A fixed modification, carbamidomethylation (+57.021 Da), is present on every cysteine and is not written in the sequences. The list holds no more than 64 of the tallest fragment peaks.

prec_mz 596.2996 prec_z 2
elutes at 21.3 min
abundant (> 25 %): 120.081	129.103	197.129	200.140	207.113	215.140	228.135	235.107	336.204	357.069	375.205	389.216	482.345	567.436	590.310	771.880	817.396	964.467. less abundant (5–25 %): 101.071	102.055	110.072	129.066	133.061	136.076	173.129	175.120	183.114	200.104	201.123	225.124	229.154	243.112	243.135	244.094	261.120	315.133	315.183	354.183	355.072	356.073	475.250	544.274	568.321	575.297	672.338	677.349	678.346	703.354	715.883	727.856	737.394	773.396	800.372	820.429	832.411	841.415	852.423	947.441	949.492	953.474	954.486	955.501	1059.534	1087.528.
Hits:
  NLFNQWKQN 0.99
Modified residues: none
Chemical formula: C54H78N16O15
Intensity explained: 34%
Species: Homo sapiens
Measured neutral mass: 1190.585 Da
Fragment assignments: 101.071 is immonium Q | 120.081 is immonium F | 133.061 is y1 | 200.140 is a2 | 228.135 is b2 | 243.112 is y2-H2O | 244.094 is y2-NH3 | 261.120 is y2 | 375.205 is b3 | 389.216 is y3 | 575.297 is y4 | 703.354 is y5 | 800.372 is y6-NH3 | 817.396 is y6 | 947.441 is y7-NH3 | 964.467 is y7 | 1059.534 is b8

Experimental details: Material from Homo sapiens was analysed. Conditions of this sample: material: sperm; extract: acid-extracted protamines, gel bands of protamine 1 and 2. The digestion used trypsin. The peptides were measured on Orbitrap Fusion Lumos.